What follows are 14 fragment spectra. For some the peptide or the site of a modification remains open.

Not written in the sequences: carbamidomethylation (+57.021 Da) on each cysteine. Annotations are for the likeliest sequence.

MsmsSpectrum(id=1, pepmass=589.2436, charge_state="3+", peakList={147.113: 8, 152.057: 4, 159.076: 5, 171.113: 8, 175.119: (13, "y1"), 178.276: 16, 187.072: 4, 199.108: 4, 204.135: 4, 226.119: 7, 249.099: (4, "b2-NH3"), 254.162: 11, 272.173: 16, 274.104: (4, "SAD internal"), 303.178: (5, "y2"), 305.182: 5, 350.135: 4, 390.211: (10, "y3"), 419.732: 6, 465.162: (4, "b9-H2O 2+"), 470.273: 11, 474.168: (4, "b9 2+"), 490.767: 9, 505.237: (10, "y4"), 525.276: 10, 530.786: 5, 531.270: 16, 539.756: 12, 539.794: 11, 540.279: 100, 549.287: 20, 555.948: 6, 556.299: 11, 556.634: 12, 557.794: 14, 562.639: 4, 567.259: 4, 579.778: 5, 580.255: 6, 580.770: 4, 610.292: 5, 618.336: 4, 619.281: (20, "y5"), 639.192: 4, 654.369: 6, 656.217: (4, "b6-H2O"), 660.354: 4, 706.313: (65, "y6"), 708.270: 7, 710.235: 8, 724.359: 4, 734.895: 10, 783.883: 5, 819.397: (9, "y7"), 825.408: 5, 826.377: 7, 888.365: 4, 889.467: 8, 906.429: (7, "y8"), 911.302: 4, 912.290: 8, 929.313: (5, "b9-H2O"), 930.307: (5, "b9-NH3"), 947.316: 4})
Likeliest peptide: QHS[Phospho]PGSADSLSNDSQR (probable) or QHSPGS[Phospho]ADSLSNDSQR (unlikely)
The doubt is over which residue is modified.
Measured neutral mass: 1764.709 Da

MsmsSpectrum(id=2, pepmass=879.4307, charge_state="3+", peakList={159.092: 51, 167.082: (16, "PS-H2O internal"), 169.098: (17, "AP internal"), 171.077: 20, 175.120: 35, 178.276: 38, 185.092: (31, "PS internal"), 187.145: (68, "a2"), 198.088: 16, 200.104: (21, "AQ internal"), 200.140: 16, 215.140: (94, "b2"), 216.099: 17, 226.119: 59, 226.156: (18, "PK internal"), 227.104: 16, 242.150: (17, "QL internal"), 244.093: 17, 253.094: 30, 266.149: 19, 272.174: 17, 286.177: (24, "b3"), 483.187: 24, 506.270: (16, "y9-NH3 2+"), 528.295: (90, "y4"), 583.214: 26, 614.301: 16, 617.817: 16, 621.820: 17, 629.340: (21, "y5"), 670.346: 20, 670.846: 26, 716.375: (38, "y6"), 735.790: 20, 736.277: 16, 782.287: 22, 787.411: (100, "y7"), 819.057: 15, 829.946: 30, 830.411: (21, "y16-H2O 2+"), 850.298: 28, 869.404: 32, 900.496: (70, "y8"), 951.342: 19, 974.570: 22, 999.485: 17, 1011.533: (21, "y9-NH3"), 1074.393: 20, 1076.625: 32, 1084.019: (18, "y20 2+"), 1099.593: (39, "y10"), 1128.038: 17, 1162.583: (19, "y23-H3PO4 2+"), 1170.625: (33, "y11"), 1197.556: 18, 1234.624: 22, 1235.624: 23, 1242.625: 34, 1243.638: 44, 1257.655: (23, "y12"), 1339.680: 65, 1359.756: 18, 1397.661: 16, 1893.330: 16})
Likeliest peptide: TLAPSPKS[Phospho]PGDFTSAAQLASTPFHK (possible) or TLAPSPKSPGDFT[Phospho]SAAQLASTPFHK (unlikely) or TLAPS[Phospho]PKSPGDFTSAAQLASTPFHK (unlikely) or TLAPSPKSPGDFTS[Phospho]AAQLASTPFHK (unlikely)
The doubt is over which residue is modified.
Measured neutral mass: 2635.270 Da

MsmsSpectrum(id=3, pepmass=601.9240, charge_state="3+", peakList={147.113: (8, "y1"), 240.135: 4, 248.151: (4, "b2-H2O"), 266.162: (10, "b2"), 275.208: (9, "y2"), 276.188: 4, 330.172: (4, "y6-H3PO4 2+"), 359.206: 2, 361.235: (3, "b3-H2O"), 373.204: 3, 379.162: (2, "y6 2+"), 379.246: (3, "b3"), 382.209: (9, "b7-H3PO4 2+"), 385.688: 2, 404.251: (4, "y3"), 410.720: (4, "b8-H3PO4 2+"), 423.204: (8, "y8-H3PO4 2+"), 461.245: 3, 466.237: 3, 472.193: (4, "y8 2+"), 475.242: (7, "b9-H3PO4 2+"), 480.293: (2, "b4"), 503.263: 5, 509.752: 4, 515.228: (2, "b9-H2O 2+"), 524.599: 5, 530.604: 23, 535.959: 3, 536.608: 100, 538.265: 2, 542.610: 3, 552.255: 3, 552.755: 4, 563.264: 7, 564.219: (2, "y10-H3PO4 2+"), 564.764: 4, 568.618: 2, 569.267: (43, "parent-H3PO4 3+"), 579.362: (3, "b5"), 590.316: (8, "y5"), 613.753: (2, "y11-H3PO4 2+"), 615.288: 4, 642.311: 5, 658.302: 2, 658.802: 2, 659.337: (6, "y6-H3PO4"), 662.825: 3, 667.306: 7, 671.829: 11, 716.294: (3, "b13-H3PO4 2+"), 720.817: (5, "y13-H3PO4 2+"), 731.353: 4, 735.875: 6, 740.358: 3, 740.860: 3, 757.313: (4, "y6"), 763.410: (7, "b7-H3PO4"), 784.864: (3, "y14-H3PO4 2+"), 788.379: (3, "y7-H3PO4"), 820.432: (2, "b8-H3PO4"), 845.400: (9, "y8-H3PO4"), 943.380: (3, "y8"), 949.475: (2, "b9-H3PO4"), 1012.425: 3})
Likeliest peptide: HKLTVS[Phospho]DGES[Phospho]GEEKK (confident)
Measured neutral mass: 1802.750 Da

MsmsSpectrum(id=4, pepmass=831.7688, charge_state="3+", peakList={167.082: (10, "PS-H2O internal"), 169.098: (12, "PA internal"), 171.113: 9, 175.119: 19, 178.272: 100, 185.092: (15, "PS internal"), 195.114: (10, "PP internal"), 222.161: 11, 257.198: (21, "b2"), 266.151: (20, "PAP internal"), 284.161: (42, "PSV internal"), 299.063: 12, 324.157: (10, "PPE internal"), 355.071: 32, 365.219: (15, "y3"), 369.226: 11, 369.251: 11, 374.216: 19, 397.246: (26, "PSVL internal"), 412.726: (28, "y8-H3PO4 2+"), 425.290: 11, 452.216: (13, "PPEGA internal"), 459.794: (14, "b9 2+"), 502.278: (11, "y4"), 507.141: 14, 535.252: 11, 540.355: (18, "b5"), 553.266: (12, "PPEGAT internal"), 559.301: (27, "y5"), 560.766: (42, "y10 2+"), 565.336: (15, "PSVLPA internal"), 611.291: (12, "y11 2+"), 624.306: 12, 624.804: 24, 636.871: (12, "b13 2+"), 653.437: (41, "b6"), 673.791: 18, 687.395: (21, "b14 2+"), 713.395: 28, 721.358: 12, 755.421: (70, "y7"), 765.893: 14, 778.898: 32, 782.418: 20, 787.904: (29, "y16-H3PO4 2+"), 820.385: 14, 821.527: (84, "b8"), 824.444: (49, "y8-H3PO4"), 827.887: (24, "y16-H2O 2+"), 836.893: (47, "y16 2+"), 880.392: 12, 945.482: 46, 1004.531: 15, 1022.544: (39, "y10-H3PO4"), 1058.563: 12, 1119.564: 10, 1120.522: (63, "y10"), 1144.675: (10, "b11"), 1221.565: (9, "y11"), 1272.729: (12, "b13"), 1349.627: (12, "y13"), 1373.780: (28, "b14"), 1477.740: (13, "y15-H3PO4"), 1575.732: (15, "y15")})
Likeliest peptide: KKPSVLPAPPEGATPTS[Phospho]PVGHFAK (confident)
Measured neutral mass: 2492.285 Da

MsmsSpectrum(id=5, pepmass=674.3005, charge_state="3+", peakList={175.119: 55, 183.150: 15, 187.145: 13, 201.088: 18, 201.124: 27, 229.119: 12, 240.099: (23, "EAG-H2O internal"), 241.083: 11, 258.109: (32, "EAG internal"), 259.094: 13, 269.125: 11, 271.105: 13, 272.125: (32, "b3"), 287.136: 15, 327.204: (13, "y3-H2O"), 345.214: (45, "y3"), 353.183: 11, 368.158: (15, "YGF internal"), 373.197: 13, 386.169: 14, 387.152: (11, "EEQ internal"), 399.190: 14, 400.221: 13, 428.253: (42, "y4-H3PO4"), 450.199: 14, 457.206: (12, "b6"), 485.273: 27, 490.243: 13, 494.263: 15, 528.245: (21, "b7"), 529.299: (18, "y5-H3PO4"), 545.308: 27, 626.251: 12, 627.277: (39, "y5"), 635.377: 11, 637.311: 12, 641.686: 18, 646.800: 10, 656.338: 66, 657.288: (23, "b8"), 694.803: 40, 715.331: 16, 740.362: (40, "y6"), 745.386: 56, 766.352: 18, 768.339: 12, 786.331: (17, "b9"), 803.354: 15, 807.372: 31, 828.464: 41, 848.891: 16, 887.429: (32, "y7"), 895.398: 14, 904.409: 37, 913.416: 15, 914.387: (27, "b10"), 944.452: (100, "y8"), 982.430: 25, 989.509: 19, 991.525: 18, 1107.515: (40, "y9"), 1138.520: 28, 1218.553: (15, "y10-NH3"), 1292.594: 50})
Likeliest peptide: AAEAGGAEEQYGFLTT[Phospho]PTK (probable) or AAEAGGAEEQYGFLTTPT[Phospho]K (unlikely)
The doubt is over which residue is modified.
Measured neutral mass: 2019.880 Da

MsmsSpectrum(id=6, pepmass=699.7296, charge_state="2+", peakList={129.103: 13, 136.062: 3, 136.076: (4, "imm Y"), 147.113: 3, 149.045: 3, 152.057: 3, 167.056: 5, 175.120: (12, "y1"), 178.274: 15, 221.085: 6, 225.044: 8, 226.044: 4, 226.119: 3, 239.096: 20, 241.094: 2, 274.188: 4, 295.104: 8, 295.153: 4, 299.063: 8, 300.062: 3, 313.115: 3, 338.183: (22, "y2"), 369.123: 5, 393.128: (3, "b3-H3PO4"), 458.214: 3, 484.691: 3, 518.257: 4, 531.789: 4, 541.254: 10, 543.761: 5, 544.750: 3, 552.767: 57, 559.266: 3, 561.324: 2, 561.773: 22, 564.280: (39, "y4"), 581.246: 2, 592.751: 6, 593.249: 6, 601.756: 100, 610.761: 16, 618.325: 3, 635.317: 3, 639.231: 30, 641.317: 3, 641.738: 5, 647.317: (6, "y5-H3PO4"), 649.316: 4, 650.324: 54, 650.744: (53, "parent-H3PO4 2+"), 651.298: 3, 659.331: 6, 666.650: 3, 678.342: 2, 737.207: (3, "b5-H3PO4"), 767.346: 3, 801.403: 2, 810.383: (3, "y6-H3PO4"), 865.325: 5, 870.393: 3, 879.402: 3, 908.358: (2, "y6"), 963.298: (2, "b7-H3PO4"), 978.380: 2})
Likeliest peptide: S[Phospho]RS[Phospho]YT[Phospho]PEYR (confident)
Measured neutral mass: 1397.445 Da

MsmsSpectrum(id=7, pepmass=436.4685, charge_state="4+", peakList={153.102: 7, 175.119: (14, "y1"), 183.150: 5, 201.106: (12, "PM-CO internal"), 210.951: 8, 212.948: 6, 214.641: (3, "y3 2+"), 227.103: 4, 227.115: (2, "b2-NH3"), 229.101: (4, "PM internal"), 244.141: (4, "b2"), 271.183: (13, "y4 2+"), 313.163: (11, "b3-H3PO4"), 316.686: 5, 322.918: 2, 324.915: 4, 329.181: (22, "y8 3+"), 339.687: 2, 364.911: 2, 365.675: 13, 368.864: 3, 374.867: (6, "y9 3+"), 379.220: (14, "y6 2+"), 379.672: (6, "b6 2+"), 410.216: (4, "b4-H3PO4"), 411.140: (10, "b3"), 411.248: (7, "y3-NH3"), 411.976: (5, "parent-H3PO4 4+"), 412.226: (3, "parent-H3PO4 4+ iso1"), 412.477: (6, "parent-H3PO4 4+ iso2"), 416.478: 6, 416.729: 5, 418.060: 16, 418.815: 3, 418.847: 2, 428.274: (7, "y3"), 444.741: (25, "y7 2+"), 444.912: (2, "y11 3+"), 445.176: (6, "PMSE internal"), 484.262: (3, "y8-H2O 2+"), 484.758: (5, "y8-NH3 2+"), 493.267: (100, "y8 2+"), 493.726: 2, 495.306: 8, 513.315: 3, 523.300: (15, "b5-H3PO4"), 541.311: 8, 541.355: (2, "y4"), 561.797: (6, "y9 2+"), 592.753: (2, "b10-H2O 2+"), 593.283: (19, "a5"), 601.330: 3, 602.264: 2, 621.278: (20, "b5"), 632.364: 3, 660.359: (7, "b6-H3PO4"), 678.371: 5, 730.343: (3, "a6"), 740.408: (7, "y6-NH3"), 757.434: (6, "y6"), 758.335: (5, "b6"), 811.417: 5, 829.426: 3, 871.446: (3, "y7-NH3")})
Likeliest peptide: SRS[Phospho]PLHPMSEIPRR (confident)
Measured neutral mass: 1741.845 Da

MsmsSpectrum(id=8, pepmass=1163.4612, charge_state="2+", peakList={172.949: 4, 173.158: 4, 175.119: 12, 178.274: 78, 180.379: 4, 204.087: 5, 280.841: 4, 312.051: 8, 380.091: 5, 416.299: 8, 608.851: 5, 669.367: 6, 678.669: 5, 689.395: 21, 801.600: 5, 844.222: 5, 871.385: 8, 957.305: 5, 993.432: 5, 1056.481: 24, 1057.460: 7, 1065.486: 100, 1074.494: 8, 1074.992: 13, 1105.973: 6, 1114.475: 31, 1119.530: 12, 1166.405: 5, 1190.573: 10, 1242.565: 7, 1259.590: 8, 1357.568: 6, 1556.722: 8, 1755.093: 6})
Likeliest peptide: unidentified
Measured neutral mass: 2324.908 Da

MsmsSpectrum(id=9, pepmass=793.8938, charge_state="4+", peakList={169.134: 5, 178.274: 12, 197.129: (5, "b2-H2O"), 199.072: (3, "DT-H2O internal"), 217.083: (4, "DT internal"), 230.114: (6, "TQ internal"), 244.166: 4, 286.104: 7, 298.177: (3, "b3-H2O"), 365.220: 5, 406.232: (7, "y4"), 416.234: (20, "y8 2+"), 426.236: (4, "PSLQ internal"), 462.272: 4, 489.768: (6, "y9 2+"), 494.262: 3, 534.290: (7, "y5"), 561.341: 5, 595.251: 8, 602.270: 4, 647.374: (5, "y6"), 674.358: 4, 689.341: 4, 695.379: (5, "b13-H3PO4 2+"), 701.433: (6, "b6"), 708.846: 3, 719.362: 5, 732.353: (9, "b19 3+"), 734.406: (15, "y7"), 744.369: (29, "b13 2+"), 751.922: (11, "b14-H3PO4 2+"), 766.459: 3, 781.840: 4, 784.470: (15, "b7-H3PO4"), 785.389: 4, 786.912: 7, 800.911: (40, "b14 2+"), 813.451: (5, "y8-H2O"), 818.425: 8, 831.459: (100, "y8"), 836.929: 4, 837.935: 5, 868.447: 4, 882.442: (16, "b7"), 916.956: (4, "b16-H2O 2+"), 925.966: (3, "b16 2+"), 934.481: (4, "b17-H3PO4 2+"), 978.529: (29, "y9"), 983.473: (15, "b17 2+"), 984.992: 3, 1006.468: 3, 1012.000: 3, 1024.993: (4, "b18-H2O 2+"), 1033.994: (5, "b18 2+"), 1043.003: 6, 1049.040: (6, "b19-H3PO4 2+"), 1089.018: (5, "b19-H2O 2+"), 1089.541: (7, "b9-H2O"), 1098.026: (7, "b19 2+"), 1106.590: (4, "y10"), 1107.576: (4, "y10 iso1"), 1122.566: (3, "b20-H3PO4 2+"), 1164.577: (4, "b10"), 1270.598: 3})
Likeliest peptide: LTTTRKT[Phospho]PQGPPEIYSDTQFPSLQSTAK (possible) or LT[Phospho]TTRKTPQGPPEIYSDTQFPSLQSTAK (unlikely) or LTT[Phospho]TRKTPQGPPEIYSDTQFPSLQSTAK (unlikely)
The doubt is over which residue is modified.
Measured neutral mass: 3171.546 Da

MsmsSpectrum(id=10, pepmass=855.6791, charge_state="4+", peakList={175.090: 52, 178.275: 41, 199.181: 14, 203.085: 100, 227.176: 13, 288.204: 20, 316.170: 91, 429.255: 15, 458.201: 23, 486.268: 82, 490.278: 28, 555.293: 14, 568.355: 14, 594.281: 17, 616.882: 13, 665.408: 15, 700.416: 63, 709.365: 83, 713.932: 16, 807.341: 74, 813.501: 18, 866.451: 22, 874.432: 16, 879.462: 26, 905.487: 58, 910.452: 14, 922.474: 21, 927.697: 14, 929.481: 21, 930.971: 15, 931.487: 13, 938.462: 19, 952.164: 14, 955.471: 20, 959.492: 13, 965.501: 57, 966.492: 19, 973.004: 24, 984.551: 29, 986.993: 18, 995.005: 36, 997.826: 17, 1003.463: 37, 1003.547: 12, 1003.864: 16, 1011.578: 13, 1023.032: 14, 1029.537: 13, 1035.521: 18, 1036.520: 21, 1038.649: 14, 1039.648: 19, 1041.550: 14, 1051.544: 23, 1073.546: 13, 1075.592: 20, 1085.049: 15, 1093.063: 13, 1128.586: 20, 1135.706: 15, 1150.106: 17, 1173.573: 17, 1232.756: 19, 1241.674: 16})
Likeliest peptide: no reliable match
Measured neutral mass: 3418.687 Da

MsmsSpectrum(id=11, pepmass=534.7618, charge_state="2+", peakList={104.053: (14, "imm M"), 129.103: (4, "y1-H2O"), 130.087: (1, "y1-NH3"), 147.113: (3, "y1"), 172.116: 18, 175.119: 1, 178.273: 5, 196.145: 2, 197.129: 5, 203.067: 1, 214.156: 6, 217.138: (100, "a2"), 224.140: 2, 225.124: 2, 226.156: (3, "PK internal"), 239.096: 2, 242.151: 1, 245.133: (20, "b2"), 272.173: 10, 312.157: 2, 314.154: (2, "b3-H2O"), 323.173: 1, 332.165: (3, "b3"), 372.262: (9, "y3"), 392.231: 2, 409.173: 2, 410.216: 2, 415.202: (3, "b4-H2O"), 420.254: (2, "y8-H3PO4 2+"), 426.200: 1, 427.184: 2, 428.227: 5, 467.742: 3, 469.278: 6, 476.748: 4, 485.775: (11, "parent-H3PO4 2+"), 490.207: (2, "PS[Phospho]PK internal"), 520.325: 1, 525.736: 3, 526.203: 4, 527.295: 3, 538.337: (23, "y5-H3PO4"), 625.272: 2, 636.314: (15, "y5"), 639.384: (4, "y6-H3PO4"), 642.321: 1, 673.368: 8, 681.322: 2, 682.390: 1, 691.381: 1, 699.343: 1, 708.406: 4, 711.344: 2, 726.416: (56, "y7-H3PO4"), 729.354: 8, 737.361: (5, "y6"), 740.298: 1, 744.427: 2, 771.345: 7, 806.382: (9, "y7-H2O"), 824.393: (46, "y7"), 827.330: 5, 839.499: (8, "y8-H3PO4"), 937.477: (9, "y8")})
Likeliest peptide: MISTPS[Phospho]PKK (confident)
Measured neutral mass: 1067.509 Da

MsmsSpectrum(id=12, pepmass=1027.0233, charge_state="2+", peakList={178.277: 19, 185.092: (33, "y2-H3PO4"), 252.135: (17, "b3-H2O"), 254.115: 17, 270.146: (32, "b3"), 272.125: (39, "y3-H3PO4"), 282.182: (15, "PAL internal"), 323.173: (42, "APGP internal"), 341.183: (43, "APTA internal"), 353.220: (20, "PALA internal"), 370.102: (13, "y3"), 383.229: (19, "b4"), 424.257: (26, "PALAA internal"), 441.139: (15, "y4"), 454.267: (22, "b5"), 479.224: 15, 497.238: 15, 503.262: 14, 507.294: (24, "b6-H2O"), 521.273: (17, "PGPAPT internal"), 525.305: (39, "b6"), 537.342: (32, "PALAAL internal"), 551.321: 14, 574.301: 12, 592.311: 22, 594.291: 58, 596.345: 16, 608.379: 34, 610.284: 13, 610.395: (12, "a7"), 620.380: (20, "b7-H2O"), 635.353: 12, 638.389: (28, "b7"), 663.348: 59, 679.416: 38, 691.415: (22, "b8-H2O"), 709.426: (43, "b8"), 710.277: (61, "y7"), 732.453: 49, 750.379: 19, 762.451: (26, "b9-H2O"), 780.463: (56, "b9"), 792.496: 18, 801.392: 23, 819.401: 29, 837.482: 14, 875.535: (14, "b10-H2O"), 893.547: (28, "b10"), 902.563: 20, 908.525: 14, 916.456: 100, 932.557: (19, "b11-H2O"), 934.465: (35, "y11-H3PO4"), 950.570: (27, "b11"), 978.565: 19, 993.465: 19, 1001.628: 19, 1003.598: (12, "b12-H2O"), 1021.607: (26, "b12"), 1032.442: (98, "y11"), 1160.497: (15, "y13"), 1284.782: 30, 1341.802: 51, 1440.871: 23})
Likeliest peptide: TPALAALAALGAPGPAPTAASS[Phospho]P (probable) or TPALAALAALGAPGPAPTAAS[Phospho]SP (unlikely)
The doubt is over which residue is modified.
Measured neutral mass: 2052.032 Da

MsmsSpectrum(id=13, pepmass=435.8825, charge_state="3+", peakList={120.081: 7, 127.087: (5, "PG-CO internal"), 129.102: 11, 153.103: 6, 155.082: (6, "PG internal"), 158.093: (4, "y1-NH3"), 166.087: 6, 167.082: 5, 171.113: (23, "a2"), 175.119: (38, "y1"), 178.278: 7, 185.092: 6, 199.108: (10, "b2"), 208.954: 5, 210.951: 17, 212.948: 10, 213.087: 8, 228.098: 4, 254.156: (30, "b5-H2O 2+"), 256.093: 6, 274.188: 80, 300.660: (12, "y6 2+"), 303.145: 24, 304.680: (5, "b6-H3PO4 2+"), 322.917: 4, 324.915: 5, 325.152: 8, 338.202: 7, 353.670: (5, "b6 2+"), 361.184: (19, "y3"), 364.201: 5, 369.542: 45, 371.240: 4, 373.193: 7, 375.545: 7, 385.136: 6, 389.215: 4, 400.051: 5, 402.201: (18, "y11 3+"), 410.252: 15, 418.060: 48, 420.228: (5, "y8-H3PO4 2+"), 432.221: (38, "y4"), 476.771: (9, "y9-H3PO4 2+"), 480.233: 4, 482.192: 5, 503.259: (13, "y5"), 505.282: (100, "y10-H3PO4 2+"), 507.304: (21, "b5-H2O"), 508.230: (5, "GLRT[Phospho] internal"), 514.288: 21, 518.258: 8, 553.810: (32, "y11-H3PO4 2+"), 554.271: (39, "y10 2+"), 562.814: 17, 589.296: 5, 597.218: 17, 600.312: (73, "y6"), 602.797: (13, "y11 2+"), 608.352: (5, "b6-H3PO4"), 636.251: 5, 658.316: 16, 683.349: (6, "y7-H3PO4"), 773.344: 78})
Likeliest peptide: TPGLRT[Phospho]PAAGER (confident)
Measured neutral mass: 1304.626 Da

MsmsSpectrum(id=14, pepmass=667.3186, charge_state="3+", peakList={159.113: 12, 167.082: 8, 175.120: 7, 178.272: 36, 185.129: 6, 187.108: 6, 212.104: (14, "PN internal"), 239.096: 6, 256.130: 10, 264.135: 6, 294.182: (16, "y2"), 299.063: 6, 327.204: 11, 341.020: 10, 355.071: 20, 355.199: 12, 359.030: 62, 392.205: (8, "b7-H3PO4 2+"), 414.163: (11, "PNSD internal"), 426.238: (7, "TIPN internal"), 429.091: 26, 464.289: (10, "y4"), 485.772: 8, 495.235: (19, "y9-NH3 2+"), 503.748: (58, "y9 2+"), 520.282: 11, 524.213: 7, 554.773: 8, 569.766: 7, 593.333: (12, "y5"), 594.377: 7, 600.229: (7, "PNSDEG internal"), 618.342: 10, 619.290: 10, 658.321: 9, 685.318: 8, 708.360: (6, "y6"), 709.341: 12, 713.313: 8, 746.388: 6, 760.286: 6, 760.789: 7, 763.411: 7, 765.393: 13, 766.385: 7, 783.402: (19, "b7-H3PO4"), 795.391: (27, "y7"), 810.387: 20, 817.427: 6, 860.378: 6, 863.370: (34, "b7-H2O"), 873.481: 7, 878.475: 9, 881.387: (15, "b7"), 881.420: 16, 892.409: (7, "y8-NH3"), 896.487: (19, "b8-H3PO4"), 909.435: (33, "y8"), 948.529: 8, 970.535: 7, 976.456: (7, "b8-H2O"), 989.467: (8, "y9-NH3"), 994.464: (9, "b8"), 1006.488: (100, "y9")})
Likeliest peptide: LKNS[Phospho]QETIPNSDEGIFK (confident)
Measured neutral mass: 1998.934 Da

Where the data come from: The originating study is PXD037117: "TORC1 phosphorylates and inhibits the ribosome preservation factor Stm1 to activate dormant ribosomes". Organisms in this study: Saccharomyces cerevisiae and Homo sapiens. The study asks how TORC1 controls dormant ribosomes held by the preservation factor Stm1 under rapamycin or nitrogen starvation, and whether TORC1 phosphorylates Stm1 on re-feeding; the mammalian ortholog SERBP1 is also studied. The data come from Orbitrap Fusion Lumos.